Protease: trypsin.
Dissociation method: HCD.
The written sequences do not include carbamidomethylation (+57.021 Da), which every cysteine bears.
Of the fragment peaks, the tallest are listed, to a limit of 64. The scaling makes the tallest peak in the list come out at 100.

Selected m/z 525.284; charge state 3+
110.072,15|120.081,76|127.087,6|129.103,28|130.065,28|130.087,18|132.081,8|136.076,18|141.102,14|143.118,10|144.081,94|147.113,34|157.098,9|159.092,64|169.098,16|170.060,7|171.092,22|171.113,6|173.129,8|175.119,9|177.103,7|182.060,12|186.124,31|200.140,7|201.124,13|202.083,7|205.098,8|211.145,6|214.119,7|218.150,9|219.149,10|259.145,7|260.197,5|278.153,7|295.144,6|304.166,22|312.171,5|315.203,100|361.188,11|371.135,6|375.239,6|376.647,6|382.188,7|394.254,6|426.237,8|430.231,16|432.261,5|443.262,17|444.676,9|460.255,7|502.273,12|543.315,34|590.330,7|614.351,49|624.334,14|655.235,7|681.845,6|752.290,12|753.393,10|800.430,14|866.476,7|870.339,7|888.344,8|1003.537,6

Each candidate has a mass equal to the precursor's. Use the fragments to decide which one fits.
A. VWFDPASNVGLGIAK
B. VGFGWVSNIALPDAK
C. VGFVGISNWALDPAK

C = VGFVGISNWALDPAK.

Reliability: high, 99%
Explained peaks: 120.081 -> Imm-F; 129.103 -> a2; 130.087 -> y1-NH3; 141.102 -> internal-PA-CO; 143.118 -> internal-GI-CO; 147.113 -> y1; 157.098 -> b2; 159.092 -> Imm-W; 169.098 -> internal-PA; 171.113 -> internal-GI; 177.103 -> internal-GF-CO; 200.140 -> y2-H2O; 201.124 -> y2-NH3; 202.083 -> internal-SN; 205.098 -> internal-GF; 218.150 -> y2; 304.166 -> b3; 315.203 -> y3; 361.188 -> internal-GFVG; 430.231 -> y4; 432.261 -> a5; 460.255 -> b5; 543.315 -> y5; 614.351 -> y6; 800.430 -> y7